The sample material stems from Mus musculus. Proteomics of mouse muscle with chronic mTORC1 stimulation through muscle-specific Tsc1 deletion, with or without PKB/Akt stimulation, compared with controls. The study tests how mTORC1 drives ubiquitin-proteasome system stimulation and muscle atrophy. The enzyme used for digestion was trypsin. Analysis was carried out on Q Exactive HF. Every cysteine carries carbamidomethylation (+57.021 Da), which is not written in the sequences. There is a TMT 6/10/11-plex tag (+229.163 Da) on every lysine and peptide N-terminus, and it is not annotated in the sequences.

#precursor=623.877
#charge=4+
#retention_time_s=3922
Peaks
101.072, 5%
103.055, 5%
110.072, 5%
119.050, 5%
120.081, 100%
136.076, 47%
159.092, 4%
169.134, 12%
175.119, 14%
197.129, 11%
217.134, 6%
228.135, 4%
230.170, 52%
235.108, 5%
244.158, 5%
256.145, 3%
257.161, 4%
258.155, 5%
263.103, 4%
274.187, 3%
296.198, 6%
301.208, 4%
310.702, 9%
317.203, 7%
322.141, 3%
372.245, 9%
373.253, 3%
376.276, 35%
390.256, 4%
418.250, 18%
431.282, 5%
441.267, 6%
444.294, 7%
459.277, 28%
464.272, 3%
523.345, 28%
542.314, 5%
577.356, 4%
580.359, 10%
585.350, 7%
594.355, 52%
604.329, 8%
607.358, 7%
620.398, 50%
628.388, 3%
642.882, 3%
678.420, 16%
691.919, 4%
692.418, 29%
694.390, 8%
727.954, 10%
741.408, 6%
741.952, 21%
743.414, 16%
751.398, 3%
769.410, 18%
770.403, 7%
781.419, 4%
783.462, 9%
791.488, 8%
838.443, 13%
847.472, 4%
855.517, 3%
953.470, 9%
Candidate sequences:
1. STPLDSKPVVVQYPFK - 99%
Mods: only the fixed ones | Calculated monoisotopic mass: 2491.4659 Da | Explained intensity: 66% | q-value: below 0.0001 | Protein: Titin (Ttn, A2ASS6) | Position in protein: 26277-26292 | Protein's organism: Mus musculus | Order not fixed by the main ion series: P3-L4, S6-K7
Fragment annotation:
ion	m/z
y1	376.276
y2	523.345
y3	620.398
y3²⁺	310.702
y4	783.462
b1	317.203
b2	418.250
b4	628.388
b5	743.414
b7²⁺	594.355
b8²⁺	642.882
b9²⁺	692.418
b10²⁺	741.952
b11²⁺	791.488
b12²⁺	855.517
b7-H2O²⁺	585.350
a2	390.256
internal PV-CO	169.134
internal PV	197.129
internal VQ	228.135
internal PVV	296.198
Imm-Q	101.072
Imm-F	120.081
Imm-Y	136.076
tag ion	230.170